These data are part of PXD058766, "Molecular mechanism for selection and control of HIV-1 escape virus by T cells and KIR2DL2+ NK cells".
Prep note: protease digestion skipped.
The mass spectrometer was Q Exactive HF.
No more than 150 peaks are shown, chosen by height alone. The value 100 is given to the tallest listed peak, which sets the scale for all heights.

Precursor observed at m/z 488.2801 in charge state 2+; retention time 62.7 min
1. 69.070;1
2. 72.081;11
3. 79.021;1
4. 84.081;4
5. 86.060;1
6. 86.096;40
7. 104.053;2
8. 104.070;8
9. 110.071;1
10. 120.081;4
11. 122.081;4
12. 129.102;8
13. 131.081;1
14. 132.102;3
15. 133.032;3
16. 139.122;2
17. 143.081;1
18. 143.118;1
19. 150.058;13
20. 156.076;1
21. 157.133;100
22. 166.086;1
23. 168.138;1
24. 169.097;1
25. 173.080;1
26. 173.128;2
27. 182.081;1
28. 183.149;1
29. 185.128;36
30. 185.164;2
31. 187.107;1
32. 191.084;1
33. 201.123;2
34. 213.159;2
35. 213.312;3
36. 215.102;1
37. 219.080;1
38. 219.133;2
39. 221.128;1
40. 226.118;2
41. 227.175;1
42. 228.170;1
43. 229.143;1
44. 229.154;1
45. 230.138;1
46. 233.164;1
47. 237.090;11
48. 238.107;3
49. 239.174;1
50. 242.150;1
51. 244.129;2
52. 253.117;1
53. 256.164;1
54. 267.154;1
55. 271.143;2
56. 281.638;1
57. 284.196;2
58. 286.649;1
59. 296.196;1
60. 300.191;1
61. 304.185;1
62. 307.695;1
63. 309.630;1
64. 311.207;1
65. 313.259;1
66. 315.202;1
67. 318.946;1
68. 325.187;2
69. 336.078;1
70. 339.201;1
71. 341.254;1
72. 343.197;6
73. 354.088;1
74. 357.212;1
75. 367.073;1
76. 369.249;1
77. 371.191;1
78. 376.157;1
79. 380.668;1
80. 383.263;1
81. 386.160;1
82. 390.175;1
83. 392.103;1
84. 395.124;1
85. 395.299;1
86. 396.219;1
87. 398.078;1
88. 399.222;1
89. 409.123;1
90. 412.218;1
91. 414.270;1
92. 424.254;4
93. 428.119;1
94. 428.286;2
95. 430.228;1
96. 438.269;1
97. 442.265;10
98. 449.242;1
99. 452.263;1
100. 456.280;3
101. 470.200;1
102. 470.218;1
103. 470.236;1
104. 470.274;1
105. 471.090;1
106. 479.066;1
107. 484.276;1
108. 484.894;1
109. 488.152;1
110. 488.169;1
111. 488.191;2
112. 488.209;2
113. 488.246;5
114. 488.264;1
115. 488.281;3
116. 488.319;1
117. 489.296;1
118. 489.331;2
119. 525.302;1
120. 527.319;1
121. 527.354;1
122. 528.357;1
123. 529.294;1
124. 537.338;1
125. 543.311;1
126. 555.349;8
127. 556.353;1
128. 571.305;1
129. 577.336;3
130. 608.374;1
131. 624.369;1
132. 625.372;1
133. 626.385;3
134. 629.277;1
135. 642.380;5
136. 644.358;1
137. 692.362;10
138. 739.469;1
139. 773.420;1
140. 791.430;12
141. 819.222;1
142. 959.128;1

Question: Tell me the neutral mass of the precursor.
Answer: 974.546 Da; that is (m/z − 1.00728) times 2.

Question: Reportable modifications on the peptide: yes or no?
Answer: None.

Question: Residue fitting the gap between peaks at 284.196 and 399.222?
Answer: It works out to 115.026, which fits aspartate (D) (residue mass 115.027).

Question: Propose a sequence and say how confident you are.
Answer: AIVDKVLSM, high, 99%

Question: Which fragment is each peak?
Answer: V immonium = 72.081; K-NH3 immonium = 84.081; L/I immonium = 86.096; M immonium = 104.053; y1 = 150.058; a2 = 157.133; internal LS-CO = 173.128; b2 = 185.128; internal IV-CO = 185.164; internal VD-CO = 187.107; internal LS = 201.123; internal IV = 213.159; internal VD = 215.102; y2-H2O = 219.080; internal KV = 228.170; y2 = 237.090; internal DK = 244.129; b3 = 284.196; internal VLS = 300.191; internal KVL = 341.254; internal VDK = 343.197; y7(2+) = 396.219; b4 = 399.222; internal KVLS = 428.286; internal VDKV = 442.265; y4 = 449.242; internal IVDK = 456.280; prec(2+) = 488.281; b5 = 527.319; y5 = 577.336; b6-H2O = 608.374; b6 = 626.385; y6 = 692.362; b7 = 739.469; y7-H2O = 773.420; y7 = 791.430